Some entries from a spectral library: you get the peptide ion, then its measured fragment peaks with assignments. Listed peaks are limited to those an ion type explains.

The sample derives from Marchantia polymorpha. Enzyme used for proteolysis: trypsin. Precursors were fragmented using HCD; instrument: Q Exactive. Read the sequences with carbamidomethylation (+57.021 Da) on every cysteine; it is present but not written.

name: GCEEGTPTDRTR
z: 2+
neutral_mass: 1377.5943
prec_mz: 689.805
moz: [175.120,218.060,276.167,373.201,432.268,452.240,516.761,581.278,634.211,681.300,728.369]
I: [709,650,303,288,656,819,686,585,394,696,999]
label: ["y1","b2","y2","y6^2","y3","y8^2","y9^2","y10^2","b6","precursor-NH3^2","y6-NH3"]
Estimated confidence: 99%

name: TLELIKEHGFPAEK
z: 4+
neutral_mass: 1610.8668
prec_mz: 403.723
moz: [102.056,120.081,129.103,130.087,141.103,147.113,169.098,187.145,197.130,215.140,222.626,243.136,276.157,347.195,444.245,521.769,634.853,635.353,648.333]
I: [507,840,688,292,136,411,169,999,185,921,322,355,172,157,624,209,245,269,159]
label: ["immonium E","immonium F","y1-H2O","y1-NH3","internal PA-CO","y1","internal PA","a2","b2-H2O","b2","y4^2","internal LE","y2","y3","y4","y9^2","y11^2","y11^2 13C","y6"]
Estimated confidence: 99%

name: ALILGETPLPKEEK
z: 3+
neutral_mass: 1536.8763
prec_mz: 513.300
moz: [129.103,147.113,157.134,171.113,185.129,187.072,199.181,211.146,226.156,227.176,258.146,276.156,288.119,298.213,300.157,401.204,420.744,471.270,555.294,564.301,611.838,620.846,630.346,840.485,941.525,1127.594]
I: [316,158,999,157,989,317,480,88,104,187,113,170,140,304,122,95,263,283,151,359,96,280,500,636,139,195]
label: ["y1-H2O","y1","a2","internal LG","b2","internal GE","internal LI-CO","internal PL","internal PK","internal LI","y2-H2O","y2","internal GET","b3","internal LGE","internal LGET","y7^2","y8^2","y10-H2O^2","y10^2","y11-H2O^2","y11^2","y5","y7","y8","y10"]
Estimated confidence: 99%